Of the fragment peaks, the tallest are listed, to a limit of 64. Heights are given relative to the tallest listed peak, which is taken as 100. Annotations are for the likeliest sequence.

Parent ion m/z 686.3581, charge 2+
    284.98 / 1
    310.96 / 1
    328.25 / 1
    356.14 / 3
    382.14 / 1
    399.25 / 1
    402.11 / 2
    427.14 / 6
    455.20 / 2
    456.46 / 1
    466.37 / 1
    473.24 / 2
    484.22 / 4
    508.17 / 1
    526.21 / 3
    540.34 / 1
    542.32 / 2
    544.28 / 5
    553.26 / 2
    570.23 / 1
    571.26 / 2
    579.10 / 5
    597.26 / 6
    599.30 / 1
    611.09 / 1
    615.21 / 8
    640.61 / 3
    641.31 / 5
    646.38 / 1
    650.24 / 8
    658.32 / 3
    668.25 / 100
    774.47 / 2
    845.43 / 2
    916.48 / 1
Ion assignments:
* 774.47 = y10
Proposed sequence: KAAGGAAAGAASGAAGGR
Probability correct: 90%
PTMs: none
Calculated monoisotopic mass: 1370.7015 Da
Mass error: +0.1 ppm
Backbone bonds with an ion: 1 of 17
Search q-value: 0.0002
Organism: Trichonephila clavipes
Order not fixed by the main ion series: K1-A8, G9-R18

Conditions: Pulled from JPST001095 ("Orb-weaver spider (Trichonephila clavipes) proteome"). The sample analysed here came from Trichonephila clavipes. The sample: material: dragline silk. For digestion, trypsin was used. Which instrument? LTQ Orbitrap. Fragment tolerance: 0.5 m/z.